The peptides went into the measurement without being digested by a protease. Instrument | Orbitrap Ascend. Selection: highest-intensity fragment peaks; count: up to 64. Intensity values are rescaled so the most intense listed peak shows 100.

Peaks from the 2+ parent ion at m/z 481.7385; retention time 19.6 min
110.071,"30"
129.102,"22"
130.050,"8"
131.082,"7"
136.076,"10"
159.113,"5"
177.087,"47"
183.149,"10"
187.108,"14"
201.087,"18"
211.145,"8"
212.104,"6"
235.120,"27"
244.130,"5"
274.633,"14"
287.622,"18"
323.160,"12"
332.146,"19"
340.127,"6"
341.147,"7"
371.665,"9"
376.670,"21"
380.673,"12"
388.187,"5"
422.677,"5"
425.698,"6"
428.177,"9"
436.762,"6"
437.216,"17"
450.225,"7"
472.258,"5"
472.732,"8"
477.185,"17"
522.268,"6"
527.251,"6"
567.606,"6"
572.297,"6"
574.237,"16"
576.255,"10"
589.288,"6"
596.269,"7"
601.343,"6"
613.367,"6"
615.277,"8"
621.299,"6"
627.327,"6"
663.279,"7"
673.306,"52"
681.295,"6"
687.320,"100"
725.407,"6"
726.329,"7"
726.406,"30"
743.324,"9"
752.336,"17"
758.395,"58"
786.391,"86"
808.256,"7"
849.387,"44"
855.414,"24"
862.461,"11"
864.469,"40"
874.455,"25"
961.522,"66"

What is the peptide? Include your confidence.
#1 LPHSHDVSA	near certain, 99%

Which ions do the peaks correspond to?
mz,ion
687.32,b(6)
786.39,b(7)
758.40,a(7)
673.31,internal PHSHDV
177.09,y(2)
849.39,y(8)
110.07,imm H
855.41,b(8)-H2O
376.67,y(7)²⁺
477.19,internal HSHD
437.22,b(8)²⁺
752.34,y(7)
574.24,internal PHSHD
183.15,a(2)
472.73,parent-H2O²⁺
615.28,y(6)
211.15,b(2)
340.13,internal SHD
572.30,b(5)